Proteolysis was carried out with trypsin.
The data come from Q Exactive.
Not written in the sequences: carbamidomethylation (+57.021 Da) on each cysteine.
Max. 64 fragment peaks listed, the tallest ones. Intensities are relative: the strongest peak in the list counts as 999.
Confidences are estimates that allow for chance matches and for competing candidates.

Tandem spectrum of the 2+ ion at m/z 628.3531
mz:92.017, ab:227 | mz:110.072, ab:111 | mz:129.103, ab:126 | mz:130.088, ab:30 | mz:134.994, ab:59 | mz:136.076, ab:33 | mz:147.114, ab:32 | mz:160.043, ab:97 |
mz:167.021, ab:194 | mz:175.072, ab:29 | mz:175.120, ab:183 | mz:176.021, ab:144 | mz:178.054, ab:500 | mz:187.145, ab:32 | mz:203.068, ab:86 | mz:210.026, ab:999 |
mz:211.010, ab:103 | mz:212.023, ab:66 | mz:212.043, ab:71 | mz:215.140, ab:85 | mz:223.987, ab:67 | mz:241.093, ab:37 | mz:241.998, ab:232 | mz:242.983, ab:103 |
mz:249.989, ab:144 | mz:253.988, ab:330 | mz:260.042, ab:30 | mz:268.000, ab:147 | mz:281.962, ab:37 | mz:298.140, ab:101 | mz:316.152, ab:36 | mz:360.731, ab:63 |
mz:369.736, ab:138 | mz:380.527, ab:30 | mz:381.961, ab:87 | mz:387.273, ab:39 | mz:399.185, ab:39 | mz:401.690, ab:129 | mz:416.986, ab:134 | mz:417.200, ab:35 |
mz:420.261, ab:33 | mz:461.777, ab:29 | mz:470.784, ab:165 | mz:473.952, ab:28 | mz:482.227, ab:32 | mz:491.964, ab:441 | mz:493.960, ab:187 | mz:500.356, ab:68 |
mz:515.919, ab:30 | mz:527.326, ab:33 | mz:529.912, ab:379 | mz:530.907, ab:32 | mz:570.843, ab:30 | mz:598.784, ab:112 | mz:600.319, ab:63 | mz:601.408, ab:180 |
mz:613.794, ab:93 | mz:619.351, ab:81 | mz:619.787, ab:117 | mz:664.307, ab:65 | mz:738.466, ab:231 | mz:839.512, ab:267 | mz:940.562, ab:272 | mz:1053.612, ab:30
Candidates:
- DSITTHTIVLR - 0.99
Share of listed intensity explained: 28%
Observed mass: 1254.692 Da
Residues the ladder does not order: V9-L10
Annotated peaks:
175.120 → y1
387.273 → y3
500.356 → y4
601.408 → y5
738.466 → y6
369.736 → y6++
839.512 → y7
420.261 → y7++
940.562 → y8
470.784 → y8++
527.326 → y9++
570.843 → y10++
203.068 → b2
316.152 → b3
417.200 → b4
360.731 → y6-H2O++
461.777 → y8-H2O++
298.140 → b3-H2O
399.185 → b4-H2O
175.072 → a2
619.351 → p-H2O++
110.072 → immonium H